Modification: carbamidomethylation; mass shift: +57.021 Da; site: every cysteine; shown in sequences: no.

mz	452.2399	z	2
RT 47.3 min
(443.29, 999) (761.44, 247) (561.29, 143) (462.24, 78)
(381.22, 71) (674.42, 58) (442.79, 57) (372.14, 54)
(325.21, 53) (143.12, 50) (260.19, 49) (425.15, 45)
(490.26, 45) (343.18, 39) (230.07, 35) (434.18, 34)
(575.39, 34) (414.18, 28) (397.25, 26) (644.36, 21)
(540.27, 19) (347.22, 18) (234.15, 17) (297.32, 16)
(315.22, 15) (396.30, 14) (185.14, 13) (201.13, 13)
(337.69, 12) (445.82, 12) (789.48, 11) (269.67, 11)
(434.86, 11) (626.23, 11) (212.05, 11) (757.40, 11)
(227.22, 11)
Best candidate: AASLADDLK - secure, 99%
Precursor mass error: -6.3 ppm
Share of listed intensity explained: 78%
Cleavages seen: 6 of 8
From protein: Acetohydroxy-acid reductoisomerase (AB1Y20_017061, A0AB34I7U5)
Taxon: Prymnesium parvum
Ions assigned: 443.29 (precursor-H2O++), 761.44 (y7), 561.29 (y5), 381.22 (y7++), 674.42 (y6), 325.21 (b4-H2O), 143.12 (b2), 260.19 (y2), 490.26 (y4), 343.18 (b4), 230.07 (b3), 414.18 (b5), 397.25 (b5-NH3), 644.36 (b7), 757.40 (b8)

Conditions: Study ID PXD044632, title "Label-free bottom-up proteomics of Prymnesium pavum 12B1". The material is from Prymnesium parvum. Sample conditions: strain: 12B1; material: lyophilized cell pellet; extract: tryptic peptides (urea/SDS lysate). The enzyme used for digestion was trypsin. Setup: Orbitrap Fusion, CID. Expect fragment mass errors of up to 0.5 m/z.